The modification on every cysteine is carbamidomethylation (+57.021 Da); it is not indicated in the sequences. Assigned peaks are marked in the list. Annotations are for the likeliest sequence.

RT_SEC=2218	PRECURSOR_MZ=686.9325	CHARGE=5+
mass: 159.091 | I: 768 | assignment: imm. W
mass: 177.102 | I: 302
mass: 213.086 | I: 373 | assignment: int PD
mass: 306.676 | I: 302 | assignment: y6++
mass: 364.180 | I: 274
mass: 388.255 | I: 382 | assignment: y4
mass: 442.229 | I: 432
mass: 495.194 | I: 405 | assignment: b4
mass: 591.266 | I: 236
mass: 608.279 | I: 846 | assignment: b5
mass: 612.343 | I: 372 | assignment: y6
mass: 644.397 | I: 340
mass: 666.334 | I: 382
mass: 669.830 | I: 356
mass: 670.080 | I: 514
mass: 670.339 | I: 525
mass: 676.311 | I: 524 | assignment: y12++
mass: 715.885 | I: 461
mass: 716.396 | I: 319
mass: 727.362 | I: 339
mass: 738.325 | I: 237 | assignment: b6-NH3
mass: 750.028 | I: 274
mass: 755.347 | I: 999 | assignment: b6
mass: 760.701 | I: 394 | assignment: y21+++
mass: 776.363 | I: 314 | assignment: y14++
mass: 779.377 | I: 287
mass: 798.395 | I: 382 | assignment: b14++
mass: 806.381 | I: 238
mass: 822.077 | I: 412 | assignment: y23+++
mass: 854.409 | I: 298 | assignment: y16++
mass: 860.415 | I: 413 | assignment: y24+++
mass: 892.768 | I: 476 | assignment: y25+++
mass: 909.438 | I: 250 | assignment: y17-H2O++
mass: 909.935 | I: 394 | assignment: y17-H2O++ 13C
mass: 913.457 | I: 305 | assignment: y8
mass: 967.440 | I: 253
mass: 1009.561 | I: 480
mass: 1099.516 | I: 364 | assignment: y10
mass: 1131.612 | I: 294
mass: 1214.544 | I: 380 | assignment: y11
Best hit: NENHLFPDAIGHHIQGVTVHDGEWDSHGALK (confidence 0.50) or NENHLFPDAIGHHIQGVTVHDGEWDSHGAIK (confidence 0.50)
I/L variants: identical fragment masses.
Precursor neutral mass: 3429.626 Da

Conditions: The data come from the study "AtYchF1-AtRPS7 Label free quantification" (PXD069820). Organism: Arabidopsis thaliana. Recorded for this sample: material: whole seedlings; time: 11 days old. Digestion: trypsin. Acquisition: HCD on Orbitrap Fusion Lumos.